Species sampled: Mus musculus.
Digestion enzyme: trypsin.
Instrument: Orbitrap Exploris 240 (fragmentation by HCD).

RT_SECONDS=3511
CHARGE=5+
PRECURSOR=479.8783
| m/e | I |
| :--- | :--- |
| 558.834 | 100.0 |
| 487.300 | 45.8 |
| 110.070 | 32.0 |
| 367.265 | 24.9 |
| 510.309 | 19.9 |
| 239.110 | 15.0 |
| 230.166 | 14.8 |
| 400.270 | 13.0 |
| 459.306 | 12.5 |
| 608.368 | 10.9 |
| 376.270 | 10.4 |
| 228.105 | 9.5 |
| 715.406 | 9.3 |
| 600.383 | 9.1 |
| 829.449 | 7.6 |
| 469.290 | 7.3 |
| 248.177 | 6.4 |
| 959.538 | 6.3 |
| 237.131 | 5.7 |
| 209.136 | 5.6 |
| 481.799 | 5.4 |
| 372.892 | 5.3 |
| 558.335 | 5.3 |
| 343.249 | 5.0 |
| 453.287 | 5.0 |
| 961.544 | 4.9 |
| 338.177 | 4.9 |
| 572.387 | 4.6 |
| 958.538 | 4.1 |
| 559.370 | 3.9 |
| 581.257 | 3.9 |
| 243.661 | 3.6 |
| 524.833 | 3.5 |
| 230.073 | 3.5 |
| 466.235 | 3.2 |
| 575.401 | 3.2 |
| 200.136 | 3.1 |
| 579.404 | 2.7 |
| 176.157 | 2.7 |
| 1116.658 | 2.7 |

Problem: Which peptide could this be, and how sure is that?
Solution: (+229.16)-IGSLDNITHVPGGGN(+0.98)K(+229.16)K(+229.16) (prob. 98%)

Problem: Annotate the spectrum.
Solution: H immonium 110.070 | HV-CO internal 209.136 | DN internal 230.073 | whole tag 230.166 | HV internal 237.131 | TH internal 239.110 | THV internal 338.177 | b1 343.249 | y2^2 367.265 | y7^3 372.892 | y1 376.270 | b2 400.270 | y4^2 453.287 | a3 459.306 | NITH internal 466.235 | b3-H2O 469.290 | y5^2 481.799 | b3 487.300 | y6^2 510.309 | y7^2 558.834 | a4 572.387 | b4 600.383 | y8^2 608.368 | b5 715.406 | b6 829.449 | y7 1116.658

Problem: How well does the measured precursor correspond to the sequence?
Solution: Calculated m/z 479.8841 implies an error of -12.0 ppm.